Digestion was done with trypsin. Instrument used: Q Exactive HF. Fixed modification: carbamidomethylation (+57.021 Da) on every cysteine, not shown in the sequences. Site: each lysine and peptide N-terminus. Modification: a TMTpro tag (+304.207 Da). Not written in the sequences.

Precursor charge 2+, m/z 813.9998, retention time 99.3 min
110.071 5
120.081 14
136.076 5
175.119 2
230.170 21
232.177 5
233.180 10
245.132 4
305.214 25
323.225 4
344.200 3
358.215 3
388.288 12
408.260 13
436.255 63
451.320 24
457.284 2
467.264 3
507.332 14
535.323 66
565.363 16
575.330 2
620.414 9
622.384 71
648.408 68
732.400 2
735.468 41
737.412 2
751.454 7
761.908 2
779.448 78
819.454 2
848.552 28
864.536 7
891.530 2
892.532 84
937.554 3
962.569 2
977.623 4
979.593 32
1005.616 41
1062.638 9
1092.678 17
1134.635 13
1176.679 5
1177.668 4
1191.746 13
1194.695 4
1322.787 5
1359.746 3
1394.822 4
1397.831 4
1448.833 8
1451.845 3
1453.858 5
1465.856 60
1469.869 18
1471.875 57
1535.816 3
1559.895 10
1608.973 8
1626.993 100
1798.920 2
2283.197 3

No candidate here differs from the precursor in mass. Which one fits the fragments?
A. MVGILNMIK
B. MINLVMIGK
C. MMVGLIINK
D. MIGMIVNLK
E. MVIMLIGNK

The peptide is MVIMLIGNK (E).

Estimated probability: 99%
Labelled peaks:
m/z 1626.993: parent
m/z 892.532: b5
m/z 779.448: b4
m/z 622.384: y3
m/z 648.408: b3
m/z 535.323: b2
m/z 436.255: b1
m/z 1005.616: b6
m/z 735.468: y4
m/z 979.593: y6
m/z 848.552: y5
m/z 305.214: whole tag
m/z 451.320: y1
m/z 1092.678: y7
m/z 565.363: y2
m/z 507.332: a2
m/z 408.260: a1
m/z 1191.746: y8
m/z 1062.638: b7
m/z 620.414: a3
m/z 864.536: a5
m/z 751.454: a4
m/z 1176.679: b8
m/z 977.623: a6
m/z 245.132: internal IM
m/z 344.200: internal VIM
m/z 358.215: internal IML
m/z 457.284: internal VIML
m/z 962.569: y6-NH3